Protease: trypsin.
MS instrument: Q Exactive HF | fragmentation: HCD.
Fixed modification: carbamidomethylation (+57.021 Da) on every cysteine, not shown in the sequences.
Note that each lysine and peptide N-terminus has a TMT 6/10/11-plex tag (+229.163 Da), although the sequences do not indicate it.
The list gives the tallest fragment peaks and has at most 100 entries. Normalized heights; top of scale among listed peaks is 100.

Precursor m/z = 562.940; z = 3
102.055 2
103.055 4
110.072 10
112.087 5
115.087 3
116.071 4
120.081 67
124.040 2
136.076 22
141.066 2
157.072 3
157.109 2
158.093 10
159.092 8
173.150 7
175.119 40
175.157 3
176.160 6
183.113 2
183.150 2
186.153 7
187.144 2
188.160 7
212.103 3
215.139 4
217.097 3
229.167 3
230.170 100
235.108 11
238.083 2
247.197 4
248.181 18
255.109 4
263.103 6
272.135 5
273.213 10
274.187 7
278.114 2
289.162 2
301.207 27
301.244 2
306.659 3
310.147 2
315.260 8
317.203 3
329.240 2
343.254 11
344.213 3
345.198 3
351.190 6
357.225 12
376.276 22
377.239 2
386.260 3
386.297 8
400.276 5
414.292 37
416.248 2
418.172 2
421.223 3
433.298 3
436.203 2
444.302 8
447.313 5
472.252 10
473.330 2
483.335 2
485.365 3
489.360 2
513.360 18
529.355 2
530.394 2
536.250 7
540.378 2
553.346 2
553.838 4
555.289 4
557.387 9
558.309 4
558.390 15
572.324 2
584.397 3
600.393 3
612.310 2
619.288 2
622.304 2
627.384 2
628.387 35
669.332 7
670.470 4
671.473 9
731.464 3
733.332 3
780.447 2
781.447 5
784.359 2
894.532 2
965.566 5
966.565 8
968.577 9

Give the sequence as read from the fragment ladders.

The uncharged mass of the precursor at m/z 562.940 (3+) is 1685.798 Da.

y ions read from the C-terminal end; the starting point is water plus a proton (19.018):
y1 175.119: +156.101 = R
y2 274.187: +99.068 = V
y3 421.223: +147.036 = M(+15.99)
y4 536.250: +115.027 = D
Last y ion to whole peptide (MH+): 1150.56 = a gap (residues unknown)

Take a proton (1.007) as the start and read the b series from the N-terminus:
b1 301.207: +300.200 = A with the terminal +229.16
b2 414.292: +113.085 = L/I
b3 513.360: +99.068 = V
b4 628.387: +115.027 = D

Across the two ladders, b 628.387 to the complement of y 536.250: 523.18 = a gap (residues unknown)

These singly charged ions give only part of the sequence: ALVD{523.18}DM(+15.99)VR. L is written for L/I.

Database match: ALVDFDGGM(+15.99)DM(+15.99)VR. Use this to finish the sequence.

Gap 523.18 -> FDGGM(+15.99) (523.174)
The whole peptide comes to 1685.796 Da, against 1685.798 measured.

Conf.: very high
Assigned peaks: imm R-NH3 = 112.087 | imm F = 120.081 | y1-H2O = 157.109 | y1-NH3 = 158.093 | y1 = 175.119 | whole tag = 230.170 | a1 = 273.213 | y2 = 274.187 | b1 = 301.207 | y3-CH4SO = 357.225 | a2 = 386.297 | b2 = 414.292 | y3 = 421.223 | y4-CH4SO = 472.252 | a3 = 485.365 | b3 = 513.360 | y4 = 536.250 | a4 = 600.393 | y5-CH4SO = 619.288 | b4 = 628.387 | y7-CH4SO = 733.332